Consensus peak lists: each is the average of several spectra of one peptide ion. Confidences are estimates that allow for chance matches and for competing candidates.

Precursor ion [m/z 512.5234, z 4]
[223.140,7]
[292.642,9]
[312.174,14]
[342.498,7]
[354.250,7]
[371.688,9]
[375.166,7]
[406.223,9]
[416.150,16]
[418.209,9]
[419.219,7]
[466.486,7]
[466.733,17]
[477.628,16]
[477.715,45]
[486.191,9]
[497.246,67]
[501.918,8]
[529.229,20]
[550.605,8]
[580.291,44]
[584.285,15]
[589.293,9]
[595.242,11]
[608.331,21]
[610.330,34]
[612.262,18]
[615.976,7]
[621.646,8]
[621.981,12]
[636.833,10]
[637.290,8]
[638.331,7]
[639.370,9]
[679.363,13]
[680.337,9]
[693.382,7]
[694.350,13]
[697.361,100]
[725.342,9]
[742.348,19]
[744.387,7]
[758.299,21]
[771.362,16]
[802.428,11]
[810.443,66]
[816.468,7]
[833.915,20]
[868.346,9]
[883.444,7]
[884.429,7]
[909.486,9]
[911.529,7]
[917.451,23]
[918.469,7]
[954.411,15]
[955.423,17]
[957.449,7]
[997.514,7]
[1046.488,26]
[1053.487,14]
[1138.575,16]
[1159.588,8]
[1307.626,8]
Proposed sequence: IAPVYDHLNDVLSLGQHR - 99%
PTMs: none
Theoretical neutral mass: 2046.0647 Da
Explained intensity: 44%
Backbone bonds with an ion: 10 of 17
Identified fragments: 312.174 y2+, 497.246 y4+, 610.330 y5+, 697.361 y6+, 810.443 y7+, 501.918 y13+++, 833.915 y14++, 883.444 y15++, 589.293 y15+++, 621.646 y16+++, 466.486 y16++++, 909.486 b8+, 679.363 y6-H2O+, 680.337 y6-NH3+, 416.150 int YDH, 529.229 int YDHL, 612.262 int PVYDH, 725.342 int PVYDHL, 621.981 y16+++ iso1

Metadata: This sample is of Zea mays origin. Fragmentation used: CID.